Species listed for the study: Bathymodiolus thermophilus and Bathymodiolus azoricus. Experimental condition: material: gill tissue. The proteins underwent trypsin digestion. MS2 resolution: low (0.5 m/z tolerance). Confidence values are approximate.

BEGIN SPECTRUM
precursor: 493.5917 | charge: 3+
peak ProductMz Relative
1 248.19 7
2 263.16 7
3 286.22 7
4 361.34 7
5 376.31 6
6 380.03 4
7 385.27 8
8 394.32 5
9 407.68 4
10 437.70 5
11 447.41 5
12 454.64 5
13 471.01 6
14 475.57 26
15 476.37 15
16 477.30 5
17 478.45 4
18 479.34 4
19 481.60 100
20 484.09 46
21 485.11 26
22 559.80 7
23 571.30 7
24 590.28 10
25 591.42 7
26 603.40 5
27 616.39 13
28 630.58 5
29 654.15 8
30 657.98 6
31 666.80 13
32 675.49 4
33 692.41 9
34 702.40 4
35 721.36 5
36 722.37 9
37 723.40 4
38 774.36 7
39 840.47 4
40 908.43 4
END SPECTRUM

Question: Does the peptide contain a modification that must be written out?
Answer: None to report.

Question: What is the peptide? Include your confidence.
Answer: RGGNVSSESLMLTK
Est. probability: 99%

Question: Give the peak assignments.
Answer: y_2 (248.19), y_3 (361.34), y_6 (692.41), y_8 (908.43), b_5 (484.09), b_6 (571.30), b_8++ (394.32), b_9++ (437.70), b_11++ (559.80), b_12++ (616.39), b_13++ (666.80)

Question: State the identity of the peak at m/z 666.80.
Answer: At m/z 666.80: b_13++, corresponding to the first 13 residues (RGGNVSSESLMLT), charge 2+.